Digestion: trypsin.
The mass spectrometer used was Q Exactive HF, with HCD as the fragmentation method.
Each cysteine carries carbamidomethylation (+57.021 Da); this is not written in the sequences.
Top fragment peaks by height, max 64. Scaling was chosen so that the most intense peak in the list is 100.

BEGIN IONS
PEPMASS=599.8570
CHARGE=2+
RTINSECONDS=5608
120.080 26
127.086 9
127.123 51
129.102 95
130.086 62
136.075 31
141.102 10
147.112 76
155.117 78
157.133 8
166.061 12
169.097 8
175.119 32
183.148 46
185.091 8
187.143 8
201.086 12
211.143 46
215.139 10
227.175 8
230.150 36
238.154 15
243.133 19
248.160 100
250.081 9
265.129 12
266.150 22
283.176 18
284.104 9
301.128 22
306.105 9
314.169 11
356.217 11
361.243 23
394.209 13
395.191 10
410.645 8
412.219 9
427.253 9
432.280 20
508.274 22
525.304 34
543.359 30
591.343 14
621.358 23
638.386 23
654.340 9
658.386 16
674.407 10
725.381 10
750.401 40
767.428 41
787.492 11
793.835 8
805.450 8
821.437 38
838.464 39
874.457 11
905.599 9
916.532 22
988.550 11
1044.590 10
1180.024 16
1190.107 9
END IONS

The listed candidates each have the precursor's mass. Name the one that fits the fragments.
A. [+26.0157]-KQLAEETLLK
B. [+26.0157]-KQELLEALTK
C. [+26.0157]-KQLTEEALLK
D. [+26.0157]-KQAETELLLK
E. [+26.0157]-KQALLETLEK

B, [+26.0157]-KQELLEALTK. Series b and y, matched ions: 6 for A, 15 for B, 5 for C, 5 for D and 5 for E.

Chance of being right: 90%
Annotation: y2 (248.160) | y1-18 (129.102) | b1 (155.117) | y1 (147.112) | y1-17 (130.086) | a1 (127.123) | b6 (767.428) | b6-17 (750.401) | b7 (838.464) | b7-17 (821.437) | y2-18 (230.150) | b4 (525.304) | b5-17 (621.358) | b5 (638.386) | y3 (361.243) | b2-17 (266.150) | b4-17 (508.274) | y8 (916.532) | y4 (432.280) | int(EL) (243.133) | b2 (283.176) | precursor-17(2+) (591.343) | b3-18 (394.209) | int(EA) (201.086) | y7 (787.492) | int(ELL) (356.217) | int(LEA) (314.169) | int(LT) (215.139) | b3-17 (395.191) | y6 (674.407) | y9 (1044.590) | int(LLEA) (427.253) | b3 (412.219) | int(LT-28) (187.143) | int(LL) (227.175)